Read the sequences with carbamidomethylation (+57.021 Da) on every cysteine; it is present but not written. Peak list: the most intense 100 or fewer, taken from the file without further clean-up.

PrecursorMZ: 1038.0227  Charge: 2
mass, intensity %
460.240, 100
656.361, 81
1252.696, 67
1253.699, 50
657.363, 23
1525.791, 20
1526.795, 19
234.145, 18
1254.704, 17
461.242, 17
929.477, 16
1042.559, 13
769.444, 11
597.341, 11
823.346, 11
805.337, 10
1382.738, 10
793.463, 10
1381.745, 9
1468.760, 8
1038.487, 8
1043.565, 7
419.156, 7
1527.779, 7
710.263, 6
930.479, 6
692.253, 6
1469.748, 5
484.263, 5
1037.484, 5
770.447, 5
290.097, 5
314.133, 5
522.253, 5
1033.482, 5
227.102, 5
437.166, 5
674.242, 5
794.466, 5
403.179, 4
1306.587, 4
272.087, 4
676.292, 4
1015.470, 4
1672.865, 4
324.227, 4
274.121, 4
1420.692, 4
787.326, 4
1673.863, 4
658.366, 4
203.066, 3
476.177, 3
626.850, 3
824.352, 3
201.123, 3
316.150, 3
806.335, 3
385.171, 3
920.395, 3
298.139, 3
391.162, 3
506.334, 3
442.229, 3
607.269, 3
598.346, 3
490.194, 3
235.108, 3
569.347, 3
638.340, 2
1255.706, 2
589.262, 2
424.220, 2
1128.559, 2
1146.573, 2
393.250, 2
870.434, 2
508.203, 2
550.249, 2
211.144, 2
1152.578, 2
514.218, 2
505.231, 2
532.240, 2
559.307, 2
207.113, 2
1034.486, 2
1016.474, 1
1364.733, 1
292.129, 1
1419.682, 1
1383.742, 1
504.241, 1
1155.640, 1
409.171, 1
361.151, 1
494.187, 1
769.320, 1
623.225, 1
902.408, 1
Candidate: ISDSFGSEPILCIPVPESK
Assignment confidence: 0.99
Cleavages seen: 15 of 18; From protein: Eukaryotic translation initiation factor 3 subunit I (NEZAVI_LOCUS1884, A0A9P0E2W8); Position in protein: 129-147; Organism: Nezara viridula; Order taken from the database: I1-S2, P16-E17, S18-K19
Ions assigned: 234.15 -> y2 | 460.24 -> y4 | 559.31 -> y5 | 656.36 -> y6 | 769.44 -> y7 | 929.48 -> y8 | 1042.56 -> y9 | 1155.64 -> y10 | 1252.70 -> y11 | 626.85 -> y11^2+ | 1381.75 -> y12 | 1468.76 -> y13 | 1525.79 -> y14 | 1672.87 -> y15 | 201.12 -> b2 | 316.15 -> b3 | 403.18 -> b4 | 550.25 -> b5 | 607.27 -> b6 | 823.35 -> b8 | 920.40 -> b9 | 1033.48 -> b10 | 1146.57 -> b11 | 1306.59 -> b12 | 1419.68 -> b13 | 442.23 -> y4-H2O | 298.14 -> b3-H2O | 385.17 -> b4-H2O | 532.24 -> b5-H2O | 589.26 -> b6-H2O | 676.29 -> b7-H2O | 805.34 -> b8-H2O | 1015.47 -> b10-H2O | 1128.56 -> b11-H2O | 522.25 -> a5 | 203.07 -> internal SD | 207.11 -> internal SF-CO | 211.14 -> internal PI | 227.10 -> internal EP | 235.11 -> internal SF | 272.09 -> internal SDS-H2O | 274.12 -> internal LC | 290.10 -> internal SDS | 292.13 -> internal SFG | 314.13 -> internal SEP | 324.23 -> internal PIL | 437.17 -> internal SDSF | 597.34 -> internal PILCI | 461.24 -> y4 isotope | 598.35 -> internal PILCI isotope | 657.36 -> y6 isotope | 658.37 -> y6 2nd isotope | 770.45 -> y7 isotope | 806.34 -> b8-H2O isotope | 824.35 -> b8 isotope | 930.48 -> y8 isotope | 1016.47 -> b10-H2O isotope | 1034.49 -> b10 isotope | 1043.57 -> y9 isotope | 1253.70 -> y11 isotope | 1254.70 -> y11 2nd isotope | 1255.71 -> y11 3rd isotope | 1382.74 -> y12 isotope | 1383.74 -> y12 2nd isotope | 1526.80 -> y14 isotope | 1673.86 -> y15 isotope

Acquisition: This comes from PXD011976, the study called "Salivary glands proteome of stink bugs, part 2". Sample from Nezara viridula. Conditions of this sample: material: salivary glands; sex and stage: mature female; extract: soluble protein extract, trypsin digest. The proteins underwent trypsin digestion. The measurements were made on Q Exactive Plus.